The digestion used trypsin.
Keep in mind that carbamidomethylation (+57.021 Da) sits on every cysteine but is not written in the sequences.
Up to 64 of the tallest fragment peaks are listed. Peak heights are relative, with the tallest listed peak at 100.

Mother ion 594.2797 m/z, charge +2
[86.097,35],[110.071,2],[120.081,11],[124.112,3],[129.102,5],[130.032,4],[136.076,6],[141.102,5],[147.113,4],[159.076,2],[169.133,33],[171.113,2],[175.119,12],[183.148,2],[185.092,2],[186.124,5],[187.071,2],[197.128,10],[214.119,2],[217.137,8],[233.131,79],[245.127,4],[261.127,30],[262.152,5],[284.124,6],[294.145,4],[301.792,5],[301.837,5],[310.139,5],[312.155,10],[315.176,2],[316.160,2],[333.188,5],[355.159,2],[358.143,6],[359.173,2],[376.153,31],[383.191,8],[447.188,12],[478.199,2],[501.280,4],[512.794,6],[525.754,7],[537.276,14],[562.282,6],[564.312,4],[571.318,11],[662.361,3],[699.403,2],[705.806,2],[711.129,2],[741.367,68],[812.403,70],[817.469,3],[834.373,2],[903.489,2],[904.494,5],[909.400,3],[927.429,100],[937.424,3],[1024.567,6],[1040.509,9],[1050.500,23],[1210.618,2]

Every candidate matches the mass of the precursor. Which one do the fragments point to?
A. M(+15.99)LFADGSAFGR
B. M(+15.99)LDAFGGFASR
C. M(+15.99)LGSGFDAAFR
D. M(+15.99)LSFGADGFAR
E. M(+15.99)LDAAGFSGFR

Answer: B (M(+15.99)LDAFGGFASR).

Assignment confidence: confident
Labelled peaks:
927.429	y9
233.131	a2
812.403	y8
741.367	y7
86.097	imm L/I
376.153	b3
261.127	b2
537.276	y5
447.188	b4
175.119	y1
120.081	imm F
197.128	b2-CH4SO
312.155	b3-CH4SO
1040.509	y10
383.191	b4-CH4SO
562.282	parent-CH4SO²⁺
358.143	b3-H2O
262.152	y2
333.188	y3
245.127	y2-NH3
315.176	y3-H2O
316.160	y3-NH3
159.076	internal AS
187.071	internal DA